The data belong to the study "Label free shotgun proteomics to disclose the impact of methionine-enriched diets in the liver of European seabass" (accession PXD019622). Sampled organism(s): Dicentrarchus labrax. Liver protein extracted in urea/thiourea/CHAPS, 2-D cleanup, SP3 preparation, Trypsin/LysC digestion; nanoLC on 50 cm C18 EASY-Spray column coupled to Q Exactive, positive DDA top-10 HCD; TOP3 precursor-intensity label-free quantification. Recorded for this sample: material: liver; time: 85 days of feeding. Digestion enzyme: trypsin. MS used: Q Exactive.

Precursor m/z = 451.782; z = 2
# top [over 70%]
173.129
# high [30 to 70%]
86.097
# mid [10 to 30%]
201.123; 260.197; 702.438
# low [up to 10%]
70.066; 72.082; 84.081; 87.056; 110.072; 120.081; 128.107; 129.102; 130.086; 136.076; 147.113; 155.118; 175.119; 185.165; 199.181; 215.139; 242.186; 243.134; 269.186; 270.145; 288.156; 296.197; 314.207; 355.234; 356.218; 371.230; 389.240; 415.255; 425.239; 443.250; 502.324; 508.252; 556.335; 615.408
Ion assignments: 147.113 -> y1 +K, 260.197 -> y2 +L, 389.240 -> y3 +E, 502.324 -> y4 +L, 615.408 -> y5 +L, 702.438 -> y6 +S, 201.123 -> b2 +SL, 288.156 -> b3 +S, 129.102 -> y1-18, 130.086 -> y1-17, 242.186 -> y2-18, 371.230 -> y3-18, 270.145 -> b3-18, 173.129 -> a2, 215.139 -> int LE-28, 243.134 -> int LE, 296.197 -> int LSL-18, 314.207 -> int LSL, 356.218 -> int LLE, 443.250 -> int SLLE, 84.081 -> imm(K-17), 86.097 -> imm(L/I)
Shortlist:
1. SLSLLELK [confident]
Chemical formula: C41H75N9O13 | Calculated mass: 901.5484 Da | Share of listed intensity explained: 88% | Bond coverage: 6 of 7 | Source protein: Angiotensin-converting enzyme (ace, A0A8C4INC1) | Position in protein: 1325-1332 | Taxon: Dicentrarchus labrax | Observed mass: 901.549 Da | Residues whose order the peaks leave open: S1-L2